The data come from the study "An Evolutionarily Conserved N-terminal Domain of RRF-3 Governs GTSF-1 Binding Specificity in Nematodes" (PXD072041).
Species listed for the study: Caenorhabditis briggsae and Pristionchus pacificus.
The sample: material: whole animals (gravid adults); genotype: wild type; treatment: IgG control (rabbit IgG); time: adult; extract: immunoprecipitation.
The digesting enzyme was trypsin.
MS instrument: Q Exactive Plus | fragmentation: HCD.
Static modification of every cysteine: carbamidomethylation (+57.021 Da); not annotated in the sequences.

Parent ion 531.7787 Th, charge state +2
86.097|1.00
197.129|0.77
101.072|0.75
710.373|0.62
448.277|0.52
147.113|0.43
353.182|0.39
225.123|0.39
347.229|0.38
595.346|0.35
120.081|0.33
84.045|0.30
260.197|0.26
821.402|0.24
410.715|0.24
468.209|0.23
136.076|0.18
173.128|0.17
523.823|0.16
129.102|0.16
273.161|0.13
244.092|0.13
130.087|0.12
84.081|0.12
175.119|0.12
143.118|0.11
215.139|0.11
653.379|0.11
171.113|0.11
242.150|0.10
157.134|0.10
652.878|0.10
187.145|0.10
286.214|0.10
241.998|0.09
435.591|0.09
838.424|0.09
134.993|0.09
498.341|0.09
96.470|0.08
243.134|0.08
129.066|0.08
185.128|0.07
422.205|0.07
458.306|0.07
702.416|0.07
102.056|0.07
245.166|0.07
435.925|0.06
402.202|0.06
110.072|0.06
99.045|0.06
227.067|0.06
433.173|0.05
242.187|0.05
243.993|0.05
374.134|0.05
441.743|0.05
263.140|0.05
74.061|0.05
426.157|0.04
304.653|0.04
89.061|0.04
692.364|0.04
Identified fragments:
147.113 y1
260.197 y2
347.229 y3
448.277 y4
595.346 y5
710.373 y6
838.424 y7
225.123 b2
353.182 b3
468.209 b4
129.102 y1-H2O
130.087 y1-NH3
242.187 y2-H2O
692.364 y6-H2O
821.402 y7-NH3
410.715 y7-H2O^2
84.045 a1
197.129 a2
242.150 int(LQ)
244.092 int(QD)
74.061 Imm-T
84.081 Imm-K-NH3
86.097 Imm-L/I
101.072 Imm-Q
120.081 Imm-F
Match: [-17.0265]-QLQDFTSLK - 99%
Modified residues: cyclisation to pyroglutamate on the N-terminus | Molecular formula: C48H75N11O16 | Precursor error: +3.3 ppm | Matched intensity: 71% | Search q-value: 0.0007 | Stretches of unproven order: Q1-L2